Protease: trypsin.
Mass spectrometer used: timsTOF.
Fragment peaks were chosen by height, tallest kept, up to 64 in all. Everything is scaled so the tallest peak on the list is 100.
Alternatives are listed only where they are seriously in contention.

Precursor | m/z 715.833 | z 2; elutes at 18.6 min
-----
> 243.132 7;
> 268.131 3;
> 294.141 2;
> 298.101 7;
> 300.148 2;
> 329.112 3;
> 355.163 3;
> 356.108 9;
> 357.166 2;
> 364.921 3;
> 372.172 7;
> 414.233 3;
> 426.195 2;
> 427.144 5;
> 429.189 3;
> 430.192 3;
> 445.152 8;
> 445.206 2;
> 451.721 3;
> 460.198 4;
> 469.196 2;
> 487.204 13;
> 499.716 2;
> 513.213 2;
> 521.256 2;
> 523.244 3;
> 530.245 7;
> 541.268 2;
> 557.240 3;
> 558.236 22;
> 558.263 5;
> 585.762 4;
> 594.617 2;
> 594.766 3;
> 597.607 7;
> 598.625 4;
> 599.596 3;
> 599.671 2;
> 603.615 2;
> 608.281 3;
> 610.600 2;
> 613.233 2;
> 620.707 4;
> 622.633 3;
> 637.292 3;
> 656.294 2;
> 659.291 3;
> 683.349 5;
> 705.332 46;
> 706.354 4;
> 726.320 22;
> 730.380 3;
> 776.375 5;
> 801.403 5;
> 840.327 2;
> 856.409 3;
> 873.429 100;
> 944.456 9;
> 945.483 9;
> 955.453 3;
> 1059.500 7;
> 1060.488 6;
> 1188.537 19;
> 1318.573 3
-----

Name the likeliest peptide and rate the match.
IEEDAPAPSTSADK
Confidence: very strong, 99%

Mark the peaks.
y5 = 521.256 | y6 = 608.281 | y7 = 705.332 | y8 = 776.375 | y9 = 873.429 | y10 = 944.456 | y11 = 1059.500 | y11²⁺ = 530.245 | y12 = 1188.537 | y12²⁺ = 594.766 | y13²⁺ = 659.291 | b2 = 243.132 | b3 = 372.172 | b4 = 487.204 | b5 = 558.236 | b7 = 726.320 | y9-NH3 = 856.409 | y12-H2O²⁺ = 585.762 | b4-H2O = 469.196 | b6-H2O = 637.292 | internal-EEDA = 445.152

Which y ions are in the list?
y5, y6, y7, y8, y9, y10, y11, y12 and y13.

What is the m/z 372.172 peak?
That's b3 at m/z 372.172, in other words the first 3 residues (IEE), charge 1+.

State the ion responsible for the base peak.
mz=873.429; ion=y9; description=the last 9 residues (PAPSTSADK), charge 1+

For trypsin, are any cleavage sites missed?
No site was missed.